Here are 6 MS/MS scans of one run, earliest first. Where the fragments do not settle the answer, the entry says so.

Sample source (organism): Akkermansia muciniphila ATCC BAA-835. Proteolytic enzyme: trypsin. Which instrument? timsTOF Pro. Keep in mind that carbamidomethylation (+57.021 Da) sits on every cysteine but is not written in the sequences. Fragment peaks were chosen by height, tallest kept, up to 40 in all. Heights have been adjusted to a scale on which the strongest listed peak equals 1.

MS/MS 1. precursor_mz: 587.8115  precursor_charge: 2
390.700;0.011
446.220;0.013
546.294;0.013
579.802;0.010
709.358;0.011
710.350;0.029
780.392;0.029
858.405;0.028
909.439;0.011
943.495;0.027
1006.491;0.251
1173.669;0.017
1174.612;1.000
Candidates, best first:
* RLGNGESSGLGK, 0.60
Precursor neutral mass: 1173.608 Da
Annotated peaks: 1174.61 is precursor; 858.41 is b_9

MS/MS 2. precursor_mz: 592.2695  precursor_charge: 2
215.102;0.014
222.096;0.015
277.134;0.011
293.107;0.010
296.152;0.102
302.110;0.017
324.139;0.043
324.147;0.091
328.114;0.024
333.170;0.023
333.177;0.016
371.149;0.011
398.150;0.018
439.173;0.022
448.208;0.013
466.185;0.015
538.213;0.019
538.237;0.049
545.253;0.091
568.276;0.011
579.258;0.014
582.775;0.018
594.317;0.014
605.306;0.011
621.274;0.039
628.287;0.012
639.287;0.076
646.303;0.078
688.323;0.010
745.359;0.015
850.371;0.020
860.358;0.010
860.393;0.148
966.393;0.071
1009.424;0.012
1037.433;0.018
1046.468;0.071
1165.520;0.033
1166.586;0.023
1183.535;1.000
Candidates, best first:
* HWDVTPDDAK, 0.99
Modifications: none | Elemental formula: C52H74N14O18 | Mass error: -5.2 ppm | Bond coverage: 9 of 9 | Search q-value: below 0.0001 | Precursor neutral mass: 1182.524 Da
Annotated peaks: 1183.54 is precursor; 860.39 is y_8; 296.15 is a_2; 545.25 is y_5; 324.15 is b_2; 646.30 is y_6; 639.29 is b_5; 1046.47 is y_9; 966.39 is b_8; 538.24 is b_4; 621.27 is b_5-H2O; 328.11 is PDD internal; 439.17 is b_3; 1037.43 is b_9; 333.18 is y_3; 745.36 is y_7; 448.21 is y_4; 628.29 is y_6-H2O

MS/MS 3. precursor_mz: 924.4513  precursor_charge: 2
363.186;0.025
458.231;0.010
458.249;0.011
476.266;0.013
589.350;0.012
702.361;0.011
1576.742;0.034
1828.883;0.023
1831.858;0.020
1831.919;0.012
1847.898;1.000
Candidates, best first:
* SALWKDEENADIITDK, 0.90
Modifications: none | Elemental formula: C80H126N20O30 | Mass error: -3.7 ppm | Bond coverage: 5 of 15 | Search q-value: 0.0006 | Precursor neutral mass: 1846.888 Da
Annotated peaks: 1847.90 is precursor; 1576.74 is y_13; 363.19 is y_3; 476.27 is y_4; 589.35 is y_5; 458.25 is b_4

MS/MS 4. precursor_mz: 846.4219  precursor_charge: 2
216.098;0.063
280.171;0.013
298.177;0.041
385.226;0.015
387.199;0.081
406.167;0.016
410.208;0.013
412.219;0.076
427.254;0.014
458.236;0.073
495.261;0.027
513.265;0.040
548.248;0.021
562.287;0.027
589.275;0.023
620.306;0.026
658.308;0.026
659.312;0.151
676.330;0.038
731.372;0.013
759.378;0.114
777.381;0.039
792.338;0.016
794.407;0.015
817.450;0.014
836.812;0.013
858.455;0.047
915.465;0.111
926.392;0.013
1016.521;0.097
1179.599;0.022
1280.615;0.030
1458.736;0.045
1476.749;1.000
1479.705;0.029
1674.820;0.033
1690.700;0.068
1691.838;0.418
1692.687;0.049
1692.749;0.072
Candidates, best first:
* SQPVTYTGVVAMAPDR, 0.99
Modifications: none | Elemental formula: C73H118N20O24S | Mass error: -3.3 ppm | Bond coverage: 10 of 15 | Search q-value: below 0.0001 | Precursor neutral mass: 1690.829 Da
Annotated peaks: 1476.75 is y_14; 1691.84 is precursor; 659.31 is b_6-NH3; 759.38 is y_7; 915.47 is y_9; 1016.52 is y_10; 387.20 is y_3; 412.22 is b_4; 458.24 is y_4; 216.10 is b_2; 858.46 is y_8; 1458.74 is y_14-H2O; 298.18 is PVT internal; 513.27 is b_5; 777.38 is b_7; 676.33 is b_6; 1280.62 is y_12; 495.26 is b_5-H2O; 562.29 is PVTYT internal; 658.31 is b_6-H2O; 589.28 is y_5; 1179.60 is y_11; 794.41 is y_15-NH3 2+

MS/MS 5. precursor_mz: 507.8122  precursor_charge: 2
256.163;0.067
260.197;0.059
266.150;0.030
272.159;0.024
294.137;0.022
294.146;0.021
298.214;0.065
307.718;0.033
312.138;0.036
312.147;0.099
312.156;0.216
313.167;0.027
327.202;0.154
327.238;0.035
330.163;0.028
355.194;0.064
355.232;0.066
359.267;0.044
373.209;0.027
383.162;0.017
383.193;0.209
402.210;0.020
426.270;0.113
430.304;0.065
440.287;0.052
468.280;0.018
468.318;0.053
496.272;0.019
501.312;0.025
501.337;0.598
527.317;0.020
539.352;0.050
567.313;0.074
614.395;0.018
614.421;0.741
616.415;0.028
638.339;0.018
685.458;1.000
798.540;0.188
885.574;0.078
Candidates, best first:
* ESLALAAVLK, 0.60
* ESIALAAVLK, 0.35
I/L variants: identical fragment masses.
Precursor neutral mass: 1013.610 Da
Annotated peaks for the leading candidate: 685.46 is y_7; 614.42 is y_6; 501.34 is y_5; 312.16 is b_3-H2O; 383.19 is b_4-H2O; 798.54 is y_8; 327.20 is ALAA internal; 885.57 is y_9; 567.31 is b_6-H2O; 256.16 is ALA internal; 355.23 is LAAV internal; 298.21 is LAL internal; 430.30 is y_4; 260.20 is y_2; 359.27 is y_3; 307.72 is y_6 2+; 330.16 is b_3; 272.16 is SLA internal; 496.27 is b_5-H2O; 638.34 is b_7-H2O

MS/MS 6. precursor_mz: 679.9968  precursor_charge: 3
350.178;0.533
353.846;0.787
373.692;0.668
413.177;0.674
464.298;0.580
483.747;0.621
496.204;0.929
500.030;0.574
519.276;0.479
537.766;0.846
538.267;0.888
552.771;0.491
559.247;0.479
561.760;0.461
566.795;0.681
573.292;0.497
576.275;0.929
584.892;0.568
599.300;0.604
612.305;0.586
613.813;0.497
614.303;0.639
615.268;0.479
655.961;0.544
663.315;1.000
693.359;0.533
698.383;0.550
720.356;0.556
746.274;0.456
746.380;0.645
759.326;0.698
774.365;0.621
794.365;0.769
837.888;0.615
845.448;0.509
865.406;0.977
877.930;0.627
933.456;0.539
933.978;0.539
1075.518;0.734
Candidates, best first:
* GDKFQGLVNDVANALM[Oxidation]DSK, 0.90
Modifications: oxidation on M16 | Elemental formula: C86H140N24O31S | Mass error: -7.4 ppm | Bond coverage: 7 of 18 | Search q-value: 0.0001 | Precursor neutral mass: 2036.969 Da
Annotated peaks: 865.41 is y_8; 496.20 is y_4; 576.28 is b_5; 538.27 is b_10 2+ iso1; 537.77 is b_10 2+; 794.37 is y_7; 373.69 is b_7 2+; 746.38 is b_7; 614.30 is b_12-NH3 2+; 845.45 is b_8; 613.81 is b_12-H2O 2+; 559.25 is b_5-NH3